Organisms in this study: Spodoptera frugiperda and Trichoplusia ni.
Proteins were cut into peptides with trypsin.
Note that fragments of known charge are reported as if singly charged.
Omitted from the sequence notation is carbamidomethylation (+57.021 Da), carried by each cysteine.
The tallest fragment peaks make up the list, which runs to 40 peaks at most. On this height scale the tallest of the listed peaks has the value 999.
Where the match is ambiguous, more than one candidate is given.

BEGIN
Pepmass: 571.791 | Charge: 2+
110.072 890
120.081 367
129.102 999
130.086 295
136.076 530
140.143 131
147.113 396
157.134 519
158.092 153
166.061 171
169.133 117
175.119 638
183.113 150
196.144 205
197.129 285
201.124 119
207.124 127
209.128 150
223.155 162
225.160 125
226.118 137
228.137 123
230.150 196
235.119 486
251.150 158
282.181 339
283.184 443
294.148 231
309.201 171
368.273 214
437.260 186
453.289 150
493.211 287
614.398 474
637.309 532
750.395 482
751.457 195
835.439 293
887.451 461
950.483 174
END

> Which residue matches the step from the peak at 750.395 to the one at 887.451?
Gap: 137.056 | Match: histidine (H) | Residue mass: 137.059

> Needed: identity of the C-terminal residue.
Arginine, i.e. R.

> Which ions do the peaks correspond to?
175.119 is y1 +R, 637.309 is y4 +WFE, 750.395 is y5 +I, 887.451 is y6 +H, 158.092 is y1-NH3, 228.137 is a3, 110.072 is imm H, 120.081 is imm F

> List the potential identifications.
ASPHIWFER, firm

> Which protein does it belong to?
Glycerol-3-phosphate acyltransferase 3 isoform X1 (LOC118278786, A0A9R0E6D4, Spodoptera frugiperda), residues 324 to 332 (shared; other genes: 2).